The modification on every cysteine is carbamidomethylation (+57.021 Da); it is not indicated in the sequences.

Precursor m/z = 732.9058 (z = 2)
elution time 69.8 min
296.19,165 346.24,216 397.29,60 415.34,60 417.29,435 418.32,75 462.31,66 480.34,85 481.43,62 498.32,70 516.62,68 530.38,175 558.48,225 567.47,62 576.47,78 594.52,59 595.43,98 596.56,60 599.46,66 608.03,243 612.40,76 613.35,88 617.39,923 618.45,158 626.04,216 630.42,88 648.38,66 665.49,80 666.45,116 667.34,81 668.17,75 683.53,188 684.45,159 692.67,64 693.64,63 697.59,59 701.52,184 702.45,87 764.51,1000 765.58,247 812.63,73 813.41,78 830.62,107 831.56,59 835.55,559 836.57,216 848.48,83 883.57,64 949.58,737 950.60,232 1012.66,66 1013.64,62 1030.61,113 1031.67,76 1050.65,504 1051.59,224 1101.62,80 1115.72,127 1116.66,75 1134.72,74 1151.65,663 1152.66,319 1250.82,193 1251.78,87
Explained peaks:
  346.24 y3 +AQK
  417.29 y4 +A
  530.38 y5 +I
  617.39 y6 +S
  764.51 y7 +F
  835.55 y8 +A
  949.58 y9 +N
  1050.65 y10 +T
  1151.65 y11 +T
  576.47 y11^2+
  1250.82 y12 +V
  626.04 y12^2+
  415.34 b4
  630.42 b6 +TN
  701.52 b7 +A
  848.48 b8 +F
  599.46 y6-H2O
  1134.72 y11-NH3
  296.19 b3-H2O
  397.29 b4-H2O
  498.32 b5-H2O
  612.40 b6-H2O
  613.35 b6-NH3
  683.53 b7-H2O
  1030.61 b10-H2O
  1101.62 b11-H2O
  618.45 y6 isotope
  702.45 b7 isotope
  765.58 y7 isotope
  836.57 y8 isotope
  950.60 y9 isotope
  1051.59 y10 isotope
  1152.66 y11 isotope
  1251.78 y12 isotope
Candidate: LTVTTNAFSIAAQK
Conf.: very high
Theoretical neutral mass: 1463.7984 Da; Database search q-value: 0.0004; Protein: Large ribosomal subunit protein uL15 (rplO, Q601J6); Observed mass: 1463.797 Da; Order taken from the database: L1-T2, A12-K14

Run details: Organisms in this study: Mesomycoplasma hyopneumoniae 232 and Mycoplasma feriruminatoris. The proteins had been digested by trypsin. For these measurements the instrument was LTQ Orbitrap Velos and fragmentation was done by CID. Fragment m/z values are accurate only to about 0.5.